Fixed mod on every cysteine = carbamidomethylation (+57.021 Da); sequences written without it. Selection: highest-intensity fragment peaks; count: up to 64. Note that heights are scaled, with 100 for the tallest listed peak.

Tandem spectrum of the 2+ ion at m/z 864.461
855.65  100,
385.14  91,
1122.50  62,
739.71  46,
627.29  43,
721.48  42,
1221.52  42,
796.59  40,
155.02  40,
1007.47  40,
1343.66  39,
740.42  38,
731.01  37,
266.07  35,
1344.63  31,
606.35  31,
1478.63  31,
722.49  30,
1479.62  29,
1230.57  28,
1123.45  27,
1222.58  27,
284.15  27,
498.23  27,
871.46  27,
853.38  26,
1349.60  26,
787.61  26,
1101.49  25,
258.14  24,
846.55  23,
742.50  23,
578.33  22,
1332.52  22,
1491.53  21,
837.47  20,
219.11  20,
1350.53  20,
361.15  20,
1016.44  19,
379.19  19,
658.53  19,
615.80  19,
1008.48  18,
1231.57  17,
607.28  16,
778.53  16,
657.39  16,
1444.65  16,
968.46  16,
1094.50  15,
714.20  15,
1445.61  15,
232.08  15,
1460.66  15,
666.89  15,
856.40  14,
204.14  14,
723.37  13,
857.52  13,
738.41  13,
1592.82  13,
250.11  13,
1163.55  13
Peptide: K[Label:13C(6)15N(2)]IEQVDK[Label:13C(6)15N(2)]EDEITEK[Label:13C(6)15N(2)]
Estimated confidence: very strong
Modifications: a heavy SILAC label on K1, a heavy SILAC label on K7 and a heavy SILAC label on K14
Elemental formula: C54[13C]18H122N12[15N]6O29
Monoisotopic mass: 1726.9051 Da
Matched intensity: 73%
Bond coverage: 12 of 13
Source protein: Nucleolar protein 58 (NOP58, Q9Y2X3)
Observed mass: 1726.907 Da
Order taken from the database: E8-D9
Peak assignments: 155.02: y1 | 232.08: b2-18 | 250.11: b2 | 266.07: y2-18 | 284.15: y2 | 361.15: b3-18 | 379.19: b3 | 385.14: y3 | 498.23: y4 | 578.33: a5 | 606.35: b5 | 607.28: b5 iso1 | 615.80: b10(2+) | 627.29: y5 | 721.48: b6 | 731.01: y12-18(2+) | 739.71: y12(2+) | 796.59: y13(2+) | 853.38: y7-18 | 855.65: p-18(2+) | 871.46: y7 | 968.46: b8-18 | 1007.47: y8 | 1008.48: y8 iso1 | 1101.49: b9 | 1122.50: y9 | 1123.45: y9 iso1 | 1221.52: y10 | 1222.58: y10 iso1 | 1230.57: b10 | 1231.57: b10 iso1 | 1343.66: b11 | 1344.63: b11 iso1 | 1349.60: y11 | 1350.53: y11 iso1 | 1444.65: b12 | 1445.61: b12 iso1 | 1460.66: y12-18 | 1478.63: y12 | 1479.62: y12 iso1

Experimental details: Organism(s): Homo sapiens. Instrument used: Orbitrap Fusion. Fragment masses are of low resolution, good to about 0.5 m/z.